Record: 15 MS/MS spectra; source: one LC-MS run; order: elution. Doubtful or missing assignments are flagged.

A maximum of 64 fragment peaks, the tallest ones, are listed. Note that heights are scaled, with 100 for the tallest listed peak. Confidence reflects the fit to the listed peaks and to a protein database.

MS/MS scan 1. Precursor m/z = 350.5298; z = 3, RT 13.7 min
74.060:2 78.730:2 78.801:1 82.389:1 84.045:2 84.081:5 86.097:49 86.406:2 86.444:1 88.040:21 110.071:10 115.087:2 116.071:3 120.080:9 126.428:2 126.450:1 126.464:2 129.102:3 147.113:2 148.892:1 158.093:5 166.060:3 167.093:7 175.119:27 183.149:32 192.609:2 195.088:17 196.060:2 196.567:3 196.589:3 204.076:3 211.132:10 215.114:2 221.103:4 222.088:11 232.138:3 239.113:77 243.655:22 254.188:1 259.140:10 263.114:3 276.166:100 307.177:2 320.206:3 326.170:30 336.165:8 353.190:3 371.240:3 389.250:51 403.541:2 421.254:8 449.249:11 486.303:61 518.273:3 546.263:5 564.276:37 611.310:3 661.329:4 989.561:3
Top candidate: THPIDPITR
Est. probability: 99%
Modified residues: none
Error: +1.0 ppm
Matched intensity: 77%
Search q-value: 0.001
Fragment matches: 175.119 is y1, 276.166 is y2, 389.250 is y3, 486.303 is y4, 243.655 is y4++, 239.113 is b2, 336.165 is b3, 449.249 is b4, 564.276 is b5, 661.329 is b6, 158.093 is y1-NH3, 259.140 is y2-NH3, 371.240 is y3-H2O, 221.103 is b2-H2O, 546.263 is b5-H2O, 74.060 is a1, 421.254 is a4, 326.170 is int PID, 86.097 is L/I immonium, 88.040 is D immonium, 110.071 is H immonium

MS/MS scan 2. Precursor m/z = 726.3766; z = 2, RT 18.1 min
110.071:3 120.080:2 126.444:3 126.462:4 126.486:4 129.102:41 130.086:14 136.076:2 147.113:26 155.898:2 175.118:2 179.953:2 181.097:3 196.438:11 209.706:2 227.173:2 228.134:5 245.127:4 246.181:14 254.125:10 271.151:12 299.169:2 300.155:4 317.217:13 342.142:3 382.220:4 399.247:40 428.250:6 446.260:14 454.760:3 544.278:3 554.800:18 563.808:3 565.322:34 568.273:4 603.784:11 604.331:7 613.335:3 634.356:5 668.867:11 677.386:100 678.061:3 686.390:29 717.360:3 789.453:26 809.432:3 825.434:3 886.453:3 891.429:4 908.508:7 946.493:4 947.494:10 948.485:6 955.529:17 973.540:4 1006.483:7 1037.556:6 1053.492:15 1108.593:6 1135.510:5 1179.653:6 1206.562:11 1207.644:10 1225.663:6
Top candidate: NRKPS[Phospho]PFVEAVK
Est. probability: 95%
Modified residues: phosphorylation on S5
Error: +3.6 ppm
Matched intensity: 76%
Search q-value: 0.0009
Fragment matches: 147.113 is y1, 246.181 is y2, 317.217 is y3, 446.260 is y4, 789.453 is y7, 1053.492 is y9, 271.151 is b2, 399.247 is b3, 1006.483 is b8, 568.273 is b9++, 1206.562 is b10, 603.784 is b10++, 129.102 is y1-H2O, 130.086 is y1-NH3, 428.250 is y4-H2O, 955.529 is y9-H3PO4, 254.125 is b2-NH3, 382.220 is b3-NH3, 565.322 is b5-H3PO4, 809.432 is b7-H3PO4, 908.508 is b8-H3PO4, 454.760 is b8-H3PO4++, 1037.556 is b9-H3PO4, 1108.593 is b10-H3PO4, 554.800 is b10-H3PO4++, 1207.644 is b11-H3PO4, 604.331 is b11-H3PO4++, 677.386 is parent-H3PO4++, 717.360 is parent-H2O++, 245.127 is int PF, 300.155 is int VEA, 544.278 is int PFVEA, 120.080 is F immonium

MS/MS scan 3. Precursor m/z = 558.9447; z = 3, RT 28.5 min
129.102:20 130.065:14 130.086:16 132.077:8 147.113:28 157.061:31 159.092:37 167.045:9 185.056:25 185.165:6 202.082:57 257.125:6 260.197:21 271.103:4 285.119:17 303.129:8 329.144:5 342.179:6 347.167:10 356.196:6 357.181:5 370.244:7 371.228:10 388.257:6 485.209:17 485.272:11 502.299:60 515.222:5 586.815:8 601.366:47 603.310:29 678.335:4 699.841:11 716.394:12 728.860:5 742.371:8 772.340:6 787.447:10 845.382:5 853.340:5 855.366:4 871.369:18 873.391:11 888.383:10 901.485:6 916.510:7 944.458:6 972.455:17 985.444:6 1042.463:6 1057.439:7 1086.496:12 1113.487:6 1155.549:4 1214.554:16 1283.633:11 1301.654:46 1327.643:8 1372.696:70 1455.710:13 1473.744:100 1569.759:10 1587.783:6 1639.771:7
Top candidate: SNTAERDNWVNQLK
Est. probability: 99%
Modified residues: none
Error: +0.1 ppm
Matched intensity: 65%
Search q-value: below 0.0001
Fragment matches: 147.113 is y1, 260.197 is y2, 388.257 is y3, 502.299 is y4, 601.366 is y5, 787.447 is y6, 901.485 is y7, 586.815 is y9++, 1301.654 is y10, 1372.696 is y11, 1473.744 is y12, 1587.783 is y13, 202.082 is b2, 303.129 is b3, 888.383 is b8, 129.102 is y1-H2O, 130.086 is y1-NH3, 370.244 is y3-H2O, 371.228 is y3-NH3, 485.272 is y4-NH3, 678.335 is y11-NH3++, 728.860 is y12-NH3++, 185.056 is b2-NH3, 285.119 is b3-H2O, 1057.439 is b9-NH3, 342.179 is int VNQ, 356.196 is int NQL, 515.222 is int ERDN, 159.092 is W immonium

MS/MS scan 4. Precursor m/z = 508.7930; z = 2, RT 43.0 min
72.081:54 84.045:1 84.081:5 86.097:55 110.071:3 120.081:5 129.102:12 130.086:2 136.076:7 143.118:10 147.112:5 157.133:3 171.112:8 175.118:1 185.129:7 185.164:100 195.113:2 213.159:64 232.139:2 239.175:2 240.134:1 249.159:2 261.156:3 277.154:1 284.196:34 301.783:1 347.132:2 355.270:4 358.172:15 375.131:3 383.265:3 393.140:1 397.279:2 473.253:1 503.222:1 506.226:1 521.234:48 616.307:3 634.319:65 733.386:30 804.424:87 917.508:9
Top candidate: VLAVLYD[Dehydrated]GGK
Est. probability: 90%
Modified residues: dehydration on D7
Error: +1.2 ppm
Matched intensity: 96%
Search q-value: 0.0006
Fragment matches: 147.112 is y1, 261.156 is y3, 358.172 is y4, 521.234 is y5, 634.319 is y6, 733.386 is y7, 804.424 is y8, 917.508 is y9, 213.159 is b2, 284.196 is b3, 383.265 is b4, 129.102 is y1-H2O, 130.086 is y1-NH3, 503.222 is y5-H2O, 616.307 is y6-H2O, 185.164 is a2, 355.270 is a4, 143.118 is int AV-CO, 157.133 is int LA-CO, 171.112 is int AV, 185.129 is int LA, 249.159 is int LY-CO, 277.154 is int LY, 375.131 is int YD[Dehydrated]GG, 397.279 is int LAVL, 72.081 is V immonium, 84.081 is K-NH3 immonium, 86.097 is L/I immonium, 136.076 is Y immonium

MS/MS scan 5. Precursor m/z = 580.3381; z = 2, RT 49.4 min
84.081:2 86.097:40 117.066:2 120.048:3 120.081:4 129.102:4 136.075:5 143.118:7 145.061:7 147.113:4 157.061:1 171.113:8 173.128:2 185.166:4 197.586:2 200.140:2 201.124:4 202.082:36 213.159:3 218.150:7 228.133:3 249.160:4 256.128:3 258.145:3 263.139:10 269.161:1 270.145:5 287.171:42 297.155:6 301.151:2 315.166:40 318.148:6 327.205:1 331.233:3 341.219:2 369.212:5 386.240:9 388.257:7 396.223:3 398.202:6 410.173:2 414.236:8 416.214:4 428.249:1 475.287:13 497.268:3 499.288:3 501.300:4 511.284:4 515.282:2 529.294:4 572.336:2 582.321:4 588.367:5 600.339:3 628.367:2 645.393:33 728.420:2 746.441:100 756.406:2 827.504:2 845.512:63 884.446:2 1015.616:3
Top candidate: SGGLVTGLSGLAK
Est. probability: 99%
Modified residues: none
Error: +0.7 ppm
Matched intensity: 83%
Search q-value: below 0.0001
Fragment matches: 147.113 is y1, 218.150 is y2, 331.233 is y3, 388.257 is y4, 475.287 is y5, 588.367 is y6, 645.393 is y7, 746.441 is y8, 845.512 is y9, 1015.616 is y11, 145.061 is b2, 202.082 is b3, 315.166 is b4, 414.236 is b5, 515.282 is b6, 129.102 is y1-H2O, 200.140 is y2-H2O, 201.124 is y2-NH3, 628.367 is y7-NH3, 827.504 is y9-H2O, 297.155 is b4-H2O, 396.223 is b5-H2O, 497.268 is b6-H2O, 117.066 is a2, 287.171 is a4, 386.240 is a5, 143.118 is int GL-CO, 171.113 is int GL, 185.166 is int LV-CO, 213.159 is int LV, 228.133 is int GGL, 258.145 is int VTG, 327.205 is int GGLV, 84.081 is K-NH3 immonium, 86.097 is L/I immonium

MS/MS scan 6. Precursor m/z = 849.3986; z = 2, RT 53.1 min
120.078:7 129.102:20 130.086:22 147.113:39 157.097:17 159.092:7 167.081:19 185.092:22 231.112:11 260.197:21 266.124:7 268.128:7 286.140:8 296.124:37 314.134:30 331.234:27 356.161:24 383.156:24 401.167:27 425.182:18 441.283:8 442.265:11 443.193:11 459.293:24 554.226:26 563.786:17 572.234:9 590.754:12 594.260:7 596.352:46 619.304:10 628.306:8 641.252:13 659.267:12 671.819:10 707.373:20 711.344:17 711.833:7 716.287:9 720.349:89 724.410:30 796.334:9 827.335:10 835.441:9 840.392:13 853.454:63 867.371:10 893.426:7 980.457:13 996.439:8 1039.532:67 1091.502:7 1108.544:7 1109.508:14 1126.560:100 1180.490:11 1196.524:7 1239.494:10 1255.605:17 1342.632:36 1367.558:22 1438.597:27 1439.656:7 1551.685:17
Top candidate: [Glu->pyro-Glu]-EFPSESWEQHQALK
Est. probability: 75%
Fragment matches: 147.113 is y1, 260.197 is y2, 331.234 is y3, 459.293 is y4, 596.352 is y5, 724.410 is y6, 853.454 is y7, 1039.532 is y8, 1126.560 is y9, 563.786 is y9++, 1255.605 is y10, 628.306 is y10++, 1342.632 is y11, 671.819 is y11++, 720.349 is y12++, 356.161 is b3, 443.193 is b4, 572.234 is b5, 659.267 is b6, 1367.558 is b11, 1438.597 is b12, 1551.685 is b13, 129.102 is y1-H2O, 130.086 is y1-NH3, 441.283 is y4-H2O, 442.265 is y4-NH3, 835.441 is y7-H2O, 1108.544 is y9-H2O, 619.304 is y10-H2O++, 711.344 is y12-H2O++, 711.833 is y12-NH3++, 425.182 is b4-H2O, 554.226 is b5-H2O, 641.252 is b6-H2O, 827.335 is b7-H2O, 231.112 is a2, 840.392 is parent-H2O++, 157.097 is int PS-CO, 167.081 is int PS-H2O, 185.092 is int PS, 266.124 is int QH, 296.124 is int PSE-H2O, 314.134 is int PSE, 401.167 is int PSES, 716.287 is int PSESWE, 120.078 is F immonium, 159.092 is W immonium

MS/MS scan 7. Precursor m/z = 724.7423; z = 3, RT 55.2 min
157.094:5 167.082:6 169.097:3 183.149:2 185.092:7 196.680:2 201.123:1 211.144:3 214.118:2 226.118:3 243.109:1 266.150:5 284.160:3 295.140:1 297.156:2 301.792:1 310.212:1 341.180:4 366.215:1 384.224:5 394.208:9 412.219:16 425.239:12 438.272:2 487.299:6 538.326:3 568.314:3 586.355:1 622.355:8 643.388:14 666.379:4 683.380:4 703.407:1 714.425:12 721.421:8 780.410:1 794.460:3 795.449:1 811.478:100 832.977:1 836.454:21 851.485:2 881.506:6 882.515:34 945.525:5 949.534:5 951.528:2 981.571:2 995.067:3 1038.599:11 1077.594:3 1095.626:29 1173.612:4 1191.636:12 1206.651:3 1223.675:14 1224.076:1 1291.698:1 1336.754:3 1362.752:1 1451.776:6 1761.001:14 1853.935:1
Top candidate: PSVGAPLVDIQGGVAPAGVSRPK
Est. probability: 99%
Modified residues: none
Error: -0.5 ppm
Matched intensity: 86%
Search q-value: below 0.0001
Fragment matches: 487.299 is y4, 643.388 is y6, 714.425 is y7, 811.478 is y8, 882.515 is y9, 1038.599 is y11, 1095.626 is y12, 1223.675 is y13, 1761.001 is y18, 185.092 is b2, 284.160 is b3, 341.180 is b4, 412.219 is b5, 622.355 is b7, 721.421 is b8, 836.454 is b9, 949.534 is b10, 1077.594 is b11, 1191.636 is b13, 1206.651 is y13-NH3, 167.082 is b2-H2O, 266.150 is b3-H2O, 394.208 is b5-H2O, 703.407 is b8-H2O, 384.224 is a5, 169.097 is int AP, 183.149 is int PL-CO, 211.144 is int PL, 214.118 is int GGV, 226.118 is int GAP, 243.109 is int QGG, 297.156 is int APAG, 310.212 is int PLV, 425.239 is int PLVD, 538.326 is int PLVDI, 666.379 is int PLVDIQ

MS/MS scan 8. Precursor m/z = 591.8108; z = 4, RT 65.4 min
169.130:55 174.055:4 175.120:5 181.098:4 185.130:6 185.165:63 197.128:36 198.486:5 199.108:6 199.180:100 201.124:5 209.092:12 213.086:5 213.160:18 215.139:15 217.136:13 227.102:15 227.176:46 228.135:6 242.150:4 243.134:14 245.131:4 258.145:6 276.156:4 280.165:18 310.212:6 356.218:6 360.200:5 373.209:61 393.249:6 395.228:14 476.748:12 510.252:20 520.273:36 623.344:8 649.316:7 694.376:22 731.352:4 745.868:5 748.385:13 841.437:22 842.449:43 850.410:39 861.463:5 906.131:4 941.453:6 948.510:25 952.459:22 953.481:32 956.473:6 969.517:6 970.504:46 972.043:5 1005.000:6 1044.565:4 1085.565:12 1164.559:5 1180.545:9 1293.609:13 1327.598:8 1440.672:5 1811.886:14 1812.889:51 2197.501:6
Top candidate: ILEPVLGW[Dioxidation]TTHHSIVEFPEK
Est. probability: 80%
Fragment matches: 276.156 is y2, 373.209 is y3, 520.273 is y4, 649.316 is y5, 748.385 is y6, 861.463 is y7, 948.510 is y8, 1085.565 is y9, 850.410 is y14++, 1812.889 is y15, 956.473 is y16++, 1005.000 is y17++, 227.176 is b2, 356.218 is b3, 258.145 is y2-H2O, 731.352 is y6-NH3, 199.180 is a2, 310.212 is int PVL

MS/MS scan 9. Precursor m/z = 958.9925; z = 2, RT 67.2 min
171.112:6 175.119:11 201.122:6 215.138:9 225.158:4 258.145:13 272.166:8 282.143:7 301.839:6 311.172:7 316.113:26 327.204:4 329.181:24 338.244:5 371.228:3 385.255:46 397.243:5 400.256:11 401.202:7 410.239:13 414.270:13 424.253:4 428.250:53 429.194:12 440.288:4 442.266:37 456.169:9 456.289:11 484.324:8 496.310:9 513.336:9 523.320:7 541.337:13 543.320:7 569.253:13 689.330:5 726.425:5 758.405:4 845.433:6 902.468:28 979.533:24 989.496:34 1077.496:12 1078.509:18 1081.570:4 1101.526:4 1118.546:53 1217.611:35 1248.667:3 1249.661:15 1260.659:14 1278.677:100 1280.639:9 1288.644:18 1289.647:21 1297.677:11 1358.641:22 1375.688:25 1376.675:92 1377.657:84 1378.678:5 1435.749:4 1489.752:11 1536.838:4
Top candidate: AEDLLSAVESGSSQSPLAR
Est. probability: 90%
Modified residues: none
Error: +11.3 ppm
Matched intensity: 31%
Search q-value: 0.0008
Fragment matches: 175.119 is y1, 456.289 is y4, 543.320 is y5, 758.405 is y7, 845.433 is y8, 902.468 is y9, 989.496 is y10, 1118.546 is y11, 1217.611 is y12, 1288.644 is y13, 1375.688 is y14, 316.113 is b3, 429.194 is b4, 1101.526 is y11-NH3, 1358.641 is y14-NH3, 401.202 is a4, 258.145 is int SAV, 371.228 is int LSAV, 1289.647 is y13 M+1

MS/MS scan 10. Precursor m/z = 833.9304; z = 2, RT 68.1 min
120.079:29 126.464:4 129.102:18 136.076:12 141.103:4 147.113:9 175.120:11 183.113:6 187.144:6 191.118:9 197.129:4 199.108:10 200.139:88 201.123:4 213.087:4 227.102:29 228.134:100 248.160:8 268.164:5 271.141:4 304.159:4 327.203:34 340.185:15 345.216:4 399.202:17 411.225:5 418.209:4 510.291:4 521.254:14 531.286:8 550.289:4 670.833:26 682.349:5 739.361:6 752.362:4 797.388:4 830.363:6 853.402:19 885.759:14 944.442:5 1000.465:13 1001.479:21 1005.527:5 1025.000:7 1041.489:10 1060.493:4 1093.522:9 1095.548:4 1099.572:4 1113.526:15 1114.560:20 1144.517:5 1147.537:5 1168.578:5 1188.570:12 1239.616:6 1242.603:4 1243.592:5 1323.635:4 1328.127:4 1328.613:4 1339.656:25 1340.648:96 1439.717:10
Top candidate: NIVPEIFNGGDVYTK picked at isotope +1
Est. probability: 99%
Modified residues: none
Matched intensity: 62%
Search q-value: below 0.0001
Fragment matches: 147.113 is y1, 248.160 is y2, 411.225 is y3, 510.291 is y4, 739.361 is y7, 853.402 is y8, 1000.465 is y9, 1242.603 is y11, 1339.656 is y12, 228.134 is b2, 327.203 is b3, 129.102 is y1-H2O, 1095.548 is y10-H2O, 200.139 is a2, 197.129 is int VP, 199.108 is int PE-CO, 227.102 is int PE, 340.185 is int PEI, 120.079 is F immonium, 136.076 is Y immonium, 1340.648 is y12 M+1

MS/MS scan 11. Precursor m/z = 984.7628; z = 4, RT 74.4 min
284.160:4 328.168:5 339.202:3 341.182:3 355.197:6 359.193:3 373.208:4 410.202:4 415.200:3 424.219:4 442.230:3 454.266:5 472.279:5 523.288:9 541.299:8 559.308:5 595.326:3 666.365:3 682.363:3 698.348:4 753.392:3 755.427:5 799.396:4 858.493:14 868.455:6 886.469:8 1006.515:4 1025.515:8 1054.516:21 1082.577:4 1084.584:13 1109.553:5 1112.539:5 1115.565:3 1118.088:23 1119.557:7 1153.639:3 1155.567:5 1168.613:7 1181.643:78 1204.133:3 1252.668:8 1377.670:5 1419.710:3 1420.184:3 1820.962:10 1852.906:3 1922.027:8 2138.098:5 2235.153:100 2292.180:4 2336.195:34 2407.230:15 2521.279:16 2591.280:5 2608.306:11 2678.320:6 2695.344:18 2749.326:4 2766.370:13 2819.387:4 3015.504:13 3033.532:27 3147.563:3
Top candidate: VSATLSPVMP[Oxidation]VAASSNATPSETPSRDIAPPEPLSLEATK picked at isotope +1
Est. probability: 50%
Not ruled out: VSATLSPVM[Oxidation]PVAASSNATPSETPSRDIAPPEPLSLEATK picked at isotope +1 (prob. 35%)
Fragment matches (first sequence): 858.493 is y8, 1084.584 is y10, 1181.643 is y11, 1252.668 is y12, 1820.962 is y17, 1922.027 is y18, 2138.098 is y20, 2235.153 is y21, 1118.088 is y21++, 2336.195 is y22, 1168.613 is y22++, 2407.230 is y23, 1204.133 is y23++, 2521.279 is y24, 2608.306 is y25, 2695.344 is y26, 2766.370 is y27, 359.193 is b4, 472.279 is b5, 559.308 is b6, 755.427 is b8, 886.469 is b9, 1377.670 is b28++, 1109.553 is y21-NH3++, 2591.280 is y25-NH3, 2678.320 is y26-NH3, 2749.326 is y27-NH3, 2819.387 is y28-H2O, 341.182 is b4-H2O, 454.266 is b5-H2O, 541.299 is b6-H2O, 868.455 is b9-H2O, 284.160 is int SPV, 328.168 is int PVM, 355.197 is int P[Oxidation]VAA, 373.208 is int SATL, 415.200 is int SPVM, 442.230 is int P[Oxidation]VAAS

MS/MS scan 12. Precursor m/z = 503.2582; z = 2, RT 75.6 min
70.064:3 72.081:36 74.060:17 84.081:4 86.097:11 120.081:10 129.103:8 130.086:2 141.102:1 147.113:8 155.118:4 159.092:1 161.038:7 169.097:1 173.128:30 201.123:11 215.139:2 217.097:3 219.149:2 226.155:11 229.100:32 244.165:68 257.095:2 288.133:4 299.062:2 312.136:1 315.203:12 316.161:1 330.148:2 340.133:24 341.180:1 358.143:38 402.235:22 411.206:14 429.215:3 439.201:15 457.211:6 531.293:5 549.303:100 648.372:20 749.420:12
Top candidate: C[Pyro-carbamidomethyl]ITVFSAPK
Est. probability: 75%
Fragment matches: 147.113 is y1, 244.165 is y2, 315.203 is y3, 402.235 is y4, 549.303 is y5, 648.372 is y6, 749.420 is y7, 257.095 is b2, 358.143 is b3, 457.211 is b4, 129.103 is y1-H2O, 130.086 is y1-NH3, 226.155 is y2-H2O, 531.293 is y5-H2O, 340.133 is b3-H2O, 439.201 is b4-H2O, 229.100 is a2, 330.148 is a3, 429.215 is a4, 141.102 is int AP-CO, 169.097 is int AP, 173.128 is int TV-CO, 201.123 is int TV, 215.139 is int IT, 70.064 is P immonium, 72.081 is V immonium, 74.060 is T immonium, 84.081 is K-NH3 immonium, 86.097 is L/I immonium, 120.081 is F immonium

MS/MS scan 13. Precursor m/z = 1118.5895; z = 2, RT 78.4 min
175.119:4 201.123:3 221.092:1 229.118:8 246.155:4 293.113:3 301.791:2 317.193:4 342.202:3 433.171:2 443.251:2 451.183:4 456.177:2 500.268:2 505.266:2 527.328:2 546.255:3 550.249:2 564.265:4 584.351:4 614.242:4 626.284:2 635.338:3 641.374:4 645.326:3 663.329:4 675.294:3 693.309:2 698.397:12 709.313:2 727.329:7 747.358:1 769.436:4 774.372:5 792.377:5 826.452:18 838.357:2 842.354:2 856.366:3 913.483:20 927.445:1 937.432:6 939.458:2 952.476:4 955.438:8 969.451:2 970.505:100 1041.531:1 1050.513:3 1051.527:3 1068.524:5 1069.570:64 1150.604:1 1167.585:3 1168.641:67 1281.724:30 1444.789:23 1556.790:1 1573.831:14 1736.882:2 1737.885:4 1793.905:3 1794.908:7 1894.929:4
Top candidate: VELTGYEYIVVGSGAGGGPLAAR
Est. probability: 99%
Modified residues: none
Error: +4.9 ppm
Matched intensity: 87%
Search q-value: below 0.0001
Fragment matches: 175.119 is y1, 246.155 is y2, 317.193 is y3, 527.328 is y5, 584.351 is y6, 641.374 is y7, 698.397 is y8, 769.436 is y9, 826.452 is y10, 913.483 is y11, 970.505 is y12, 1069.570 is y13, 1168.641 is y14, 1281.724 is y15, 1444.789 is y16, 1573.831 is y17, 1736.882 is y18, 1793.905 is y19, 229.118 is b2, 342.202 is b3, 443.251 is b4, 500.268 is b5, 663.329 is b6, 792.377 is b7, 955.438 is b8, 1068.524 is b9, 1167.585 is b10, 1556.790 is y17-NH3, 645.326 is b6-H2O, 774.372 is b7-H2O, 937.432 is b8-H2O, 1050.513 is b9-H2O, 201.123 is a2, 635.338 is a6, 927.445 is a8, 221.092 is int GY, 293.113 is int YE, 451.183 is int TGYE, 456.177 is int YEY, 505.266 is int EYIV

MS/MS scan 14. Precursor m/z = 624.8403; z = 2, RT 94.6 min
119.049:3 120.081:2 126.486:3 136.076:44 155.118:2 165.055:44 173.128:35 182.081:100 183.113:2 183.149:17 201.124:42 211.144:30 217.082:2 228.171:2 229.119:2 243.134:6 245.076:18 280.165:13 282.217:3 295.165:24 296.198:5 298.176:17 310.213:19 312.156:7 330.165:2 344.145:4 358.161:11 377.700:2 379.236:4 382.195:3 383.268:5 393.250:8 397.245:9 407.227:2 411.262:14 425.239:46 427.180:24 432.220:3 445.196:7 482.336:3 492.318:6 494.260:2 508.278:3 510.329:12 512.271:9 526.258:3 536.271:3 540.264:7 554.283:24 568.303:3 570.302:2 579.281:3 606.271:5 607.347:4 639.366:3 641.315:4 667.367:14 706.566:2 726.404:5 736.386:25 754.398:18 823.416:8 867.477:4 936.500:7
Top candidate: LSPLVDELSLY
Est. probability: 99%
Modified residues: none
Error: +0.9 ppm
Matched intensity: 79%
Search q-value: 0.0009
Fragment matches: 182.081 is y1, 295.165 is y2, 382.195 is y3, 201.124 is b2, 298.176 is b3, 411.262 is b4, 510.329 is b5, 754.398 is b7, 867.477 is b8, 183.113 is b2-H2O, 280.165 is b3-H2O, 393.250 is b4-H2O, 492.318 is b5-H2O, 607.347 is b6-H2O, 736.386 is b7-H2O, 936.500 is b9-H2O, 173.128 is a2, 383.268 is a4, 482.336 is a5, 726.404 is a7, 183.149 is int PL-CO, 211.144 is int PL, 217.082 is int DE-CO, 243.134 is int EL, 245.076 is int DE, 310.213 is int PLV, 312.156 is int ELS-H2O, 330.165 is int ELS, 344.145 is int VDE, 358.161 is int DEL, 397.245 is int SPLV, 425.239 is int PLVD, 445.196 is int DELS, 554.283 is int PLVDE, 667.367 is int PLVDEL, 136.076 is Y immonium

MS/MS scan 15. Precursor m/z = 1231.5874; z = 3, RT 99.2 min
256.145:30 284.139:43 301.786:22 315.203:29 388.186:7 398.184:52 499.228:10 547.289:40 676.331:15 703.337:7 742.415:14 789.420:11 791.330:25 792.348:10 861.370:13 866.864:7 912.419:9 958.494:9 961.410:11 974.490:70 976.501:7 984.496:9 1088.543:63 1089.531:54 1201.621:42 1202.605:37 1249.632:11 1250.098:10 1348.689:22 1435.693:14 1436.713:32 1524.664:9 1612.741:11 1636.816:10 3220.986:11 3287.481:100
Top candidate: EIYPWNTYEPDRFSEESLSFLNGQLETMAPK picked at isotope +1
Est. probability: 70%
Not ruled out: EIYPWNTYEPDRFSEESLSFLN[Deamidated]GQLETMAPK (prob. 20%)
Fragment matches (first sequence): 315.203 is y3, 547.289 is y5, 676.331 is y6, 789.420 is y7, 974.490 is y9, 1088.543 is y10, 1201.621 is y11, 1348.689 is y12, 388.186 is b3-H2O, 398.184 is int PWN, 499.228 is int PWNT, 791.330 is int PWNTYE

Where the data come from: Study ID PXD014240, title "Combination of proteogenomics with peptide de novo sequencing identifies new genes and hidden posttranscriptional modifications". Source organism: Sordaria macrospora. Experimental condition: strain: R19027 (wild type); genotype: wild type; genome: PRJNA391581; material: mycelium; time: 7 days; medium: BMM liquid medium; method: trypsin digestion, pH 8. Proteolysis was carried out with trypsin.